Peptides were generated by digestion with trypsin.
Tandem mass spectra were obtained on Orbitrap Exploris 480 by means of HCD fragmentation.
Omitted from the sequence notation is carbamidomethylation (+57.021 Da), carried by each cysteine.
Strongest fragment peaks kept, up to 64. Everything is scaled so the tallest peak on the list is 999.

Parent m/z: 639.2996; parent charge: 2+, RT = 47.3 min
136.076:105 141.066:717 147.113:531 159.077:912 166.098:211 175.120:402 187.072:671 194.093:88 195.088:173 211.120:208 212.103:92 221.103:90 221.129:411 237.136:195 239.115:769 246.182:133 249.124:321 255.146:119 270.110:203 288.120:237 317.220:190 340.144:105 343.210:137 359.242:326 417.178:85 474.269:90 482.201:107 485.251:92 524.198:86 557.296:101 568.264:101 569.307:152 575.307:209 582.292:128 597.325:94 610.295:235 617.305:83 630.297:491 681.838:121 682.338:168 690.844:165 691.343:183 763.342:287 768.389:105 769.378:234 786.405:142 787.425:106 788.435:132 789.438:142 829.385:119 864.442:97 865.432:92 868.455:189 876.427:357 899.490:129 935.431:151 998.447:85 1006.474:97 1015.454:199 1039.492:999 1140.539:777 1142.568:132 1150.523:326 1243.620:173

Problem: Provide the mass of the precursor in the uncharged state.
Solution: Take the m/z, subtract 1.00728, multiply what remains by 2, and you get 1276.585 Da.

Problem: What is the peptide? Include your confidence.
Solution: HTYLCEDAIR
Certainty: high
Other possibilities: none in contention

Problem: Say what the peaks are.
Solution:
- 1039.492: y8
- 1140.539: y9
- 239.115: b2
- 630.297: parent-H2O 2+
- 175.120: y1
- 876.427: y7
- 359.242: y3
- 763.342: y6
- 211.120: a2
- 136.076: imm Y
- 221.103: b2-H2O
- 474.269: y4